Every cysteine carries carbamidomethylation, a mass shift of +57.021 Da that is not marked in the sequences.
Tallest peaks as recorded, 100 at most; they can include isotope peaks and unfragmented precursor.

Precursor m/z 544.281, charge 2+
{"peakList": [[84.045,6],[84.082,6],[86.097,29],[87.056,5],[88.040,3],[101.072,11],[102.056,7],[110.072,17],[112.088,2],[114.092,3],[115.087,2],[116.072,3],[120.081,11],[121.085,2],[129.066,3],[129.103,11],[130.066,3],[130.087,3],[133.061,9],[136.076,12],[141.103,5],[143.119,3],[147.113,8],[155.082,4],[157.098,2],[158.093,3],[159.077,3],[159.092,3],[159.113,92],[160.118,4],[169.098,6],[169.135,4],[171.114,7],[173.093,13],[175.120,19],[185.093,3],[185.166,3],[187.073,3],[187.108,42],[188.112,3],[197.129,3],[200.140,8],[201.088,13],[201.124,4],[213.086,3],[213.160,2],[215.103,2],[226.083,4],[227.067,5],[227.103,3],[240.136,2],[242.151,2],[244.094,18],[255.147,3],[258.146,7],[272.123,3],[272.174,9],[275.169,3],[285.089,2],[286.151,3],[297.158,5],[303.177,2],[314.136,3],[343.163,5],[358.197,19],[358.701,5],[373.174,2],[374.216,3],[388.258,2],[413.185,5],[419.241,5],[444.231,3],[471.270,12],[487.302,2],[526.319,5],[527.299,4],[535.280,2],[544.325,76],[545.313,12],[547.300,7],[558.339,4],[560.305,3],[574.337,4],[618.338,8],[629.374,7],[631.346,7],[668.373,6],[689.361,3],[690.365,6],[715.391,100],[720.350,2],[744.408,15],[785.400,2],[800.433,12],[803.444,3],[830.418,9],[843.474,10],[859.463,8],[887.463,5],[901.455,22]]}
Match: SVADPAQFPR
ID confidence: 99%
Chemical formula: C48H74N14O15
Explained intensity: 48%
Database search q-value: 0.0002
Organism: Streptomyces rimosus
Residues whose order the peaks leave open: S1-V2
Peak identities:
y1	175.120
y2	272.174
y3	419.241
y4	547.300
y5	618.338
y6	715.391
y6^2	358.197
y7	830.418
y8	901.455
b2	187.108
b3	258.146
b4	373.174
y1-NH3	158.093
y2-NH3	255.147
b2-H2O	169.098
b3-H2O	240.136
a2	159.113
parent-H2O^2	535.280
internal VA-CO	143.119
internal AD-CO	159.077
internal VA	171.114
internal DP-CO	185.093
internal AD	187.073
internal DP	213.086
internal PAQ	297.158
imm Q-NH3	84.045
imm D	88.040
imm Q	101.072
imm R-NH3	112.088
imm F	120.081
imm F M+1	121.085
a2 M+1	160.118
b2 M+1	188.112
y6^2 M+1	358.701

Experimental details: The sample was obtained from Streptomyces rimosus subsp. rimosus. Recorded for this sample: material: cells. The protease here was trypsin. Mass spectrometer: Q Exactive HF. Where isotope peaks gave a fragment's charge, it was converted to its singly charged m/z.